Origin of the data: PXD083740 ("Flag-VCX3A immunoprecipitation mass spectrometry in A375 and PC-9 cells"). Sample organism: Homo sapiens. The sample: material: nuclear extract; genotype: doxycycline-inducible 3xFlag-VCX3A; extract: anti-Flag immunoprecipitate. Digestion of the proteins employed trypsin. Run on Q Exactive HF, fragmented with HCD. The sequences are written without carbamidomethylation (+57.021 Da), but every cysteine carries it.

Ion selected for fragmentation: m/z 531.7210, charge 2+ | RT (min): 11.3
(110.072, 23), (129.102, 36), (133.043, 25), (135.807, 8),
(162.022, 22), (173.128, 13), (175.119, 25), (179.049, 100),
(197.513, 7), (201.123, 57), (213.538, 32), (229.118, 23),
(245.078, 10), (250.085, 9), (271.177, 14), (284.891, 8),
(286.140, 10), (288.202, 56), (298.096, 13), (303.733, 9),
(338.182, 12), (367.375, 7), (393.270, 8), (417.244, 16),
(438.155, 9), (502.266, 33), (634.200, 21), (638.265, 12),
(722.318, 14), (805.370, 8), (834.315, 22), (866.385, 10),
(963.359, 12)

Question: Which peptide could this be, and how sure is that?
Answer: VETVHCSAC
Estimated confidence: 0.99
Could also be: none

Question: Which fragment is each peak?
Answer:
110.07 → H immonium
133.04 → C(cam) immonium
179.05 → y1
201.12 → a2
229.12 → b2
250.09 → y2
298.10 → int(HC)
338.18 → int(TVH)
634.20 → y5
834.32 → y7
866.39 → b8-H2O
963.36 → y8

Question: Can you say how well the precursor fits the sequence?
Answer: The error is +0.4 ppm relative to the theoretical m/z of 531.7208.